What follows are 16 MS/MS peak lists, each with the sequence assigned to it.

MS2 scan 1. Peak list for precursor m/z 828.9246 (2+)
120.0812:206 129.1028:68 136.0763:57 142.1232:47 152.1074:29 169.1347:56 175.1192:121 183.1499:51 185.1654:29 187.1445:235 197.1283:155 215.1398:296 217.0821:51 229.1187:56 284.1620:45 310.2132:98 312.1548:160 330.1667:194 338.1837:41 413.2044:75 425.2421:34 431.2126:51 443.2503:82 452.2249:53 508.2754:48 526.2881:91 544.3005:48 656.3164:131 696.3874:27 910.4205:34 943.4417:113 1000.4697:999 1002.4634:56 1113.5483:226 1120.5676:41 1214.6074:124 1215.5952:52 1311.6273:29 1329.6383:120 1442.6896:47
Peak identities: y1 175.1192 | y2 338.1837 | y3 452.2249 | y5 656.3164 | y7 943.4417 | y8 1000.4697 | y9 1113.5483 | y10 1214.6074 | y11 1329.6383 | y12 1442.6896 | b2 215.1398 | b4 443.2503 | b5 544.3005 | y11-H2O 1311.6273 | b2-H2O 197.1283 | b3-H2O 310.2132 | b4-H2O 425.2421 | b5-H2O 526.2881 | b7-H2O 696.3874 | a2 187.1445 | internal DT 217.0821 | internal LD 229.1187 | internal TLD-H2O 312.1548 | internal TLD 330.1667 | internal TLDT 431.2126 | F immonium 120.0812 | Y immonium 136.0763
Interpretation: LTLDTIGLC[+71.0371]GFNYR - 90%

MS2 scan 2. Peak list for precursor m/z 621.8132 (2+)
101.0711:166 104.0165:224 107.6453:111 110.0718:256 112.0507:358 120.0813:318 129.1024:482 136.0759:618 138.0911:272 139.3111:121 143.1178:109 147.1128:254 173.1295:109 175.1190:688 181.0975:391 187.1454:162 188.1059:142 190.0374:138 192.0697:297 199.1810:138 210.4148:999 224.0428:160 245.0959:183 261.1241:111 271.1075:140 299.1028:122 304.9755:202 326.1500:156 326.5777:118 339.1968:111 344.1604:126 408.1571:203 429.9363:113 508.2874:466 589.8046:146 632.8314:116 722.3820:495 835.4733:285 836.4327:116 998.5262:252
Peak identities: y1 175.1190 | y4 508.2874 | y6 722.3820 | y7 835.4733 | y8 998.5262 | b2 245.0959 | b3 408.1571 | b2-CH4SO 181.0975 | b3-CH4SO 344.1604 | Y immonium 136.0759
Interpretation: M(+15.99)PYIVDVYAR - 99%
Theoretical neutral mass: 1241.6114 Da; Bonds covered: 5 of 9; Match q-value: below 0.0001; Protein: Enolase (eno, P37869)

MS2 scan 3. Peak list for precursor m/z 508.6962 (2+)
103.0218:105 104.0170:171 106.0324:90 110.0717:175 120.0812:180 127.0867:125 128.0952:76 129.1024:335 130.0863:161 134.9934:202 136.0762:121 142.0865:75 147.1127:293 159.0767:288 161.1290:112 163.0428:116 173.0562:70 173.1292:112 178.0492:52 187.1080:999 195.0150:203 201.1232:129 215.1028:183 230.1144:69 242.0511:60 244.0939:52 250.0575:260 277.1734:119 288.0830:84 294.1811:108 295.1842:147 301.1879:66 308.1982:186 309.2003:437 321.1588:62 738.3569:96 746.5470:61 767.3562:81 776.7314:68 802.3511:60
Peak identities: y1 147.1127 | y2 321.1588 | b2 159.0767 | b3 230.1144 | y1-H2O 129.1024 | y1-NH3 130.0863
Interpretation: TGAGM[+15.9949]M[+15.9949]DC[+71.0371]K - 90%
Protein: Elongation factor Ts (tsf, P80700)

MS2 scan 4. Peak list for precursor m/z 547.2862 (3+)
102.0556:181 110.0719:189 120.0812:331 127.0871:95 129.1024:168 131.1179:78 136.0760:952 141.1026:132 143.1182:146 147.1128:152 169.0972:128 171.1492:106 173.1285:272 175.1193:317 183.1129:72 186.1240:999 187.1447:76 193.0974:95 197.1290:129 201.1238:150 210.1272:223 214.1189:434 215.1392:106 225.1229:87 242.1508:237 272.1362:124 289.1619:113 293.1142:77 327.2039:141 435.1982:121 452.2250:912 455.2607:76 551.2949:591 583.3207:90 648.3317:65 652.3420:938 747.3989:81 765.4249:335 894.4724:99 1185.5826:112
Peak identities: y1 175.1193 | y2 289.1619 | y3 452.2250 | y4 551.2949 | y5 652.3420 | y6 765.4249 | y7 894.4724 | y10 1185.5826 | b2 214.1189 | b3 327.2039 | b4 455.2607 | b6 583.3207 | y2-NH3 272.1362 | y3-NH3 435.1982 | a2 186.1240 | internal TV-CO 173.1285 | internal TV-H2O 183.1129 | internal LT-CO 187.1447 | internal LT-H2O 197.1290 | internal TV 201.1238 | internal LT 215.1392 | internal LQ 242.1508 | internal YE 293.1142 | E immonium 102.0556 | Y immonium 136.0760
Interpretation: NVLQAGYELTVYNR - 99%
Theoretical neutral mass: 1638.8366 Da; Bonds covered: 11 of 13; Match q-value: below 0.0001; Protein: Uncharacterized oxidoreductase YfjR (yfjR, O34969)

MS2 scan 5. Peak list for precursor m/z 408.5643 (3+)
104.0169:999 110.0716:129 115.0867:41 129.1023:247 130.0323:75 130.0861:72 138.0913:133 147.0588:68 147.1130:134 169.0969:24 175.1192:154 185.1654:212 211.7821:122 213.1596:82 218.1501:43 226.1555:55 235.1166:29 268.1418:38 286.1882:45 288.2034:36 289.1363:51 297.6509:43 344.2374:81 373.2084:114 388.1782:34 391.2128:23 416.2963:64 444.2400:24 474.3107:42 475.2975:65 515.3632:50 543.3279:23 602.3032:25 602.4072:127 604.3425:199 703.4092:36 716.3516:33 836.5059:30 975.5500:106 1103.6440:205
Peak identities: y1 147.1130 | y3 416.2963 | y4 515.3632 | y5 602.4072 | y7 836.5059 | b3 388.1782 | y1-H2O 129.1023 | y1-NH3 130.0861 | y2-NH3 286.1882 | a1 147.0588 | H immonium 110.0716
Interpretation: C[+71.0371]GRPHSVIRK - 90%
Protein: Small ribosomal subunit protein uS14B (rpsN1, P12878)

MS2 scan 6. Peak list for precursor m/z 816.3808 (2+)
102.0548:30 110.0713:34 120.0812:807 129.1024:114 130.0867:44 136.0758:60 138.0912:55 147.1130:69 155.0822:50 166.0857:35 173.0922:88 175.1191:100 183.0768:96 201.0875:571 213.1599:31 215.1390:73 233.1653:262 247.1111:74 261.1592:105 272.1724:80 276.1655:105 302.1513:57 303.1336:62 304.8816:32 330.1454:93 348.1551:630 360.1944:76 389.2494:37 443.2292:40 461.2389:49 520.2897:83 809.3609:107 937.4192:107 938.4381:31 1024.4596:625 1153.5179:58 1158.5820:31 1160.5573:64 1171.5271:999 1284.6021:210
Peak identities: y1 175.1191 | y2 276.1655 | y3 389.2494 | y4 520.2897 | y6 809.3609 | y7 937.4192 | y8 1024.4596 | y9 1171.5271 | y10 1284.6021 | b2 201.0875 | b3 348.1551 | b4 461.2389 | y9-H2O 1153.5179 | b2-H2O 183.0768 | b3-H2O 330.1454 | b4-H2O 443.2292 | a1 102.0548 | a2 173.0922 | internal IT 215.1390 | internal FI-CO 233.1653 | internal FI 261.1592 | F immonium 120.0812
Interpretation: EAFIFSQC[+71.0371]DMITR - 90%
Protein: Maltose-6'-phosphate glucosidase (glvA, P54716)

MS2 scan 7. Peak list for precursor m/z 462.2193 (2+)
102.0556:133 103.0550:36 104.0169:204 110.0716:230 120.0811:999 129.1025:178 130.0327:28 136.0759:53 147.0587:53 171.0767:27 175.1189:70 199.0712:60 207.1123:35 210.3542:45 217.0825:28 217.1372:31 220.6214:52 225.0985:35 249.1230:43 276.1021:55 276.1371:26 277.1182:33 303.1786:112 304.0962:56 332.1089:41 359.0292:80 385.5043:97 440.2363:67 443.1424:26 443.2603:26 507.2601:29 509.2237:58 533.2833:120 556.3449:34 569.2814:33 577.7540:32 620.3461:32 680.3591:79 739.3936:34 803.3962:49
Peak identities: y5 507.2601 | y6 620.3461 | b2 304.0962 | y1-H2O 129.1025 | y2-H2O 276.1371 | y2-NH3 277.1182 | y5-CH4SO 443.2603 | y6-CH4SO 556.3449 | a1 147.0587 | a2 276.1021 | E immonium 102.0556
Interpretation: C[+71.0371]ELAAAM[+15.9949]K - 90%
Protein: Lysozyme C (LYZ, P00698)

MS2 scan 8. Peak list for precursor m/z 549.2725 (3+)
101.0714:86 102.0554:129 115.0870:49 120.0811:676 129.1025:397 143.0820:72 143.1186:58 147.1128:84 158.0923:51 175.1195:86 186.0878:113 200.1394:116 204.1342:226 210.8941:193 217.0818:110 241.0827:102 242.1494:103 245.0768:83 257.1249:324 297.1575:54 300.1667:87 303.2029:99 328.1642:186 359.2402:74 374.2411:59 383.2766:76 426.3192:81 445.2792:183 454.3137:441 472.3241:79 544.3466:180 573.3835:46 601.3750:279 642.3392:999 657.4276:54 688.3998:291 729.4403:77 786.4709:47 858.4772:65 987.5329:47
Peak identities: y1 175.1195 | y3 359.2402 | y4 472.3241 | y6 688.3998 | b2 245.0768 | y1-NH3 158.0923 | y4-H2O 454.3137 | a2 217.0818 | Q immonium 101.0714 | E immonium 102.0554
Interpretation: DENAAESQISELALR - 90%
Theoretical neutral mass: 1644.7955 Da; Bonds covered: 5 of 14; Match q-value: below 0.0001; Protein: RsbT co-antagonist protein RsbRA (rsbRA, P42409)

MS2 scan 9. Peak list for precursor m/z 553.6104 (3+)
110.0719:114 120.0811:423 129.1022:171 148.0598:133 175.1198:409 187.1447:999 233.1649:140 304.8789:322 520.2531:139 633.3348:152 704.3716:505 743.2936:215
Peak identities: y1 175.1198 | y4 520.2531 | y5 633.3348 | y6 704.3716 | b8 743.2936
Interpretation: AQGAGNEDIVAIVMDR - 90%
Theoretical neutral mass: 1657.8094 Da; Bonds covered: 5 of 15; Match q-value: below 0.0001; Protein: Surfactin synthase subunit 2 (srfAB, Q04747)

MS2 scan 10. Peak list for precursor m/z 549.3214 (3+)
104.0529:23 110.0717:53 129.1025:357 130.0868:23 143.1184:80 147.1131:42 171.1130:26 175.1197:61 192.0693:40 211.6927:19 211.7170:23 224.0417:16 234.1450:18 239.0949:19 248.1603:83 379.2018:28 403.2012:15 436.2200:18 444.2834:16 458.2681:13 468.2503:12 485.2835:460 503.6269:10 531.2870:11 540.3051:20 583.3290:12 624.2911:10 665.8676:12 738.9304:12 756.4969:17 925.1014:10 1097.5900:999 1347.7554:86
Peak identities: y1 147.1131 | y2 234.1450 | y4 444.2834 | y12 1347.7554 | b2 171.1130 | y1-H2O 129.1025 | y1-NH3 130.0868 | y12-NH3++ 665.8676 | a2 143.1184 | H immonium 110.0717
Interpretation: AVKPAHQSNRLPLSK - 90%
Theoretical neutral mass: 1644.9424 Da; Bonds covered: 5 of 14; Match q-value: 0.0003; Protein: Putative NAD(P)H nitroreductase YodC (yodC, P81102)

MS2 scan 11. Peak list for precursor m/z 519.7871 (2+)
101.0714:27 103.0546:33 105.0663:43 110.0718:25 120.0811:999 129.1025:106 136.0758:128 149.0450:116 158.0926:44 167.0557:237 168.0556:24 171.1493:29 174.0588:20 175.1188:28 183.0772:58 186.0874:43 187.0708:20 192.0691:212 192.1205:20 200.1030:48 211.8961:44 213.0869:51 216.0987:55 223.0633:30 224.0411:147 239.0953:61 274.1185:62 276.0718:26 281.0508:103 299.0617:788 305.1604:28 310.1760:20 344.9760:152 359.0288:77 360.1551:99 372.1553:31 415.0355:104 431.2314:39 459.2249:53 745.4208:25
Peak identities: y2 310.1760 | b2 200.1030 | y1-H2O 129.1025 | b2-NH3 183.0772 | Q immonium 101.0714 | Y immonium 136.0758
Interpretation: AQM(+15.99)IVGLYK - 90%
Theoretical neutral mass: 1037.5580 Da; Bonds covered: 2 of 8; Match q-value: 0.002; Protein: Ribonucleoside-diphosphate reductase subunit beta (nrdF, P50621)

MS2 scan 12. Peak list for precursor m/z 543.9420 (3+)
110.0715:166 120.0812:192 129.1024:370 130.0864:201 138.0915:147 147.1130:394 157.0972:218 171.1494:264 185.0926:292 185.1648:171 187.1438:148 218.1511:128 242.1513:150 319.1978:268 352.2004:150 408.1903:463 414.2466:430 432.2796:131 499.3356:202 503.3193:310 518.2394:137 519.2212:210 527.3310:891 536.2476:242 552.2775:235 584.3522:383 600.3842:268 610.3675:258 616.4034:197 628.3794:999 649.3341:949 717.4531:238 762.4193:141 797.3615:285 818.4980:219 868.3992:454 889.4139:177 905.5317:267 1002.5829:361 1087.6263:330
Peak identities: y1 147.1130 | y3 408.1903 | y4 536.2476 | y5 649.3341 | y6 762.4193 | b3 352.2004 | b5 552.2775 | b7 797.3615 | b8 868.3992 | y1-H2O 129.1024 | y1-NH3 130.0864 | y4-H2O 518.2394 | y4-NH3 519.2212 | a2 187.1438 | H immonium 110.0715
Interpretation: TIHAEMNAILQC[+71.0371]SK - 90%
Protein: ComE operon protein 2 (comEB, P32393)

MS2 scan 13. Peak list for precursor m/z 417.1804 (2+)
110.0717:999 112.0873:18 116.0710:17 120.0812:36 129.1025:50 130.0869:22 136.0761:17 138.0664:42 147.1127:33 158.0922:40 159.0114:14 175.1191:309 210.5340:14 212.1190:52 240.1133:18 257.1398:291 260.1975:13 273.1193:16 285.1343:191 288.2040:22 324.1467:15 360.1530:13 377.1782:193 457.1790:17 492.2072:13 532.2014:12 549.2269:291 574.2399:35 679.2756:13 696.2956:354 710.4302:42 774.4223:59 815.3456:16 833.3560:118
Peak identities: y1 175.1191 | y3 377.1782 | y4 492.2072 | y5 549.2269 | y6 696.2956 | b2 285.1343 | b4 457.1790 | y1-NH3 158.0922 | y2-NH3 273.1193 | y3-NH3 360.1530 | y5-NH3 532.2014 | y6-NH3 679.2756 | b3-H2O 324.1467 | a2 257.1398 | precursor 833.3560 | H immonium 110.0717 | R-NH3 immonium 112.0873 | F immonium 120.0812
Interpretation: HFGDSDR - 99%
Theoretical neutral mass: 832.3464 Da; Bonds covered: 5 of 6; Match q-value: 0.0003; Protein: UDP-N-acetylglucosamine 2-epimerase (mnaA, P39131)

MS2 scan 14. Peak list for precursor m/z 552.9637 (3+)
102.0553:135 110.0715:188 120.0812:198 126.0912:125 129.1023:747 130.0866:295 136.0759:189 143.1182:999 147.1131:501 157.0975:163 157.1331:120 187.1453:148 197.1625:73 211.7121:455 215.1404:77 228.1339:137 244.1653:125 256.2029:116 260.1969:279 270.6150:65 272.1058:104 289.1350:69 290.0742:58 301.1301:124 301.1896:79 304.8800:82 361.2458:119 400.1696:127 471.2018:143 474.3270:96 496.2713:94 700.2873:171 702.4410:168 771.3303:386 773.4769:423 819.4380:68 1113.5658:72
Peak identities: y1 147.1131 | y2 260.1969 | y3 361.2458 | y4 474.3270 | y6 702.4410 | y7 773.4769 | b2 301.1301 | b5 700.2873 | b6 771.3303 | y1-H2O 129.1023 | y1-NH3 130.0866 | internal PC[+71.0371]QA 471.2018 | H immonium 110.0715 | Y immonium 136.0759
Interpretation: YHPC[+71.0371]QALADLLTIK - 90%
Protein: Ornithine carbamoyltransferase (argF, P18186)

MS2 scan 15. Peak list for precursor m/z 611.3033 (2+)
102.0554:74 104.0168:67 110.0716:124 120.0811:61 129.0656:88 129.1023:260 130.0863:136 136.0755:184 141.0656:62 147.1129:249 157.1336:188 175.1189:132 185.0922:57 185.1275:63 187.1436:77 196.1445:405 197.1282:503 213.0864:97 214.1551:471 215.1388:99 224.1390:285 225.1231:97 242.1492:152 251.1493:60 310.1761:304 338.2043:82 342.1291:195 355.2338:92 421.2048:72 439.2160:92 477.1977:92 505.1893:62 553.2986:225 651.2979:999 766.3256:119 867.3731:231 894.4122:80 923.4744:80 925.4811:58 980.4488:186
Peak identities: y1 147.1129 | y2 310.1761 | y3 439.2160 | y5 651.2979 | y6 766.3256 | y7 867.3731 | y8 980.4488 | b2 242.1492 | b3 355.2338 | y1-H2O 129.1023 | y1-NH3 130.0863 | y3-H2O 421.2048 | b2-H2O 224.1390 | b2-NH3 225.1231 | b3-NH3 338.2043 | b5-H2O 553.2986 | b8-H2O 894.4122 | a2 214.1551 | internal DP-CO 185.0922 | internal LT-CO 187.1436 | internal LT-H2O 197.1282 | internal DP 213.0864 | internal LT 215.1388 | internal PDE 342.1291 | internal PDEY 505.1893 | E immonium 102.0554 | Y immonium 136.0755
Interpretation: QLLTDPDEYK - 99%
Theoretical neutral mass: 1220.5925 Da; Bonds covered: 7 of 9; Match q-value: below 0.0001; Protein: UDP-N-acetylglucosamine 2-epimerase (mnaA, P39131)

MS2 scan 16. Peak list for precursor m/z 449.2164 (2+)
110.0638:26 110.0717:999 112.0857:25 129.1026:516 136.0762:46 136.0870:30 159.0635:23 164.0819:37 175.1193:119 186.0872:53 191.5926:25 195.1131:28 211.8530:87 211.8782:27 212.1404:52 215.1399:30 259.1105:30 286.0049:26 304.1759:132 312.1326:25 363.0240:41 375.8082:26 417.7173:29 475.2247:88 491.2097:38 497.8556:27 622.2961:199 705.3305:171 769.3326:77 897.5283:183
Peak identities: y1 175.1193 | y4 475.2247 | y5 622.2961 | y6 769.3326 | y6-CH4SO 705.3305 | b2-CH4SO 212.1404 | b2-NH3 259.1105 | R-NH3 immonium 112.0857
Interpretation: KM(+15.99)FGQDR - 99%
Theoretical neutral mass: 896.4174 Da; Bonds covered: 4 of 6; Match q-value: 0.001; Protein: Phenylalanine--tRNA ligase alpha subunit (pheS, P17921)

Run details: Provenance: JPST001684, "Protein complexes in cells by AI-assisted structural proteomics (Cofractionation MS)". Species sampled: Bacillus subtilis subsp. subtilis str. 168. Proteins were cut into peptides with trypsin. Measured on Q Exactive.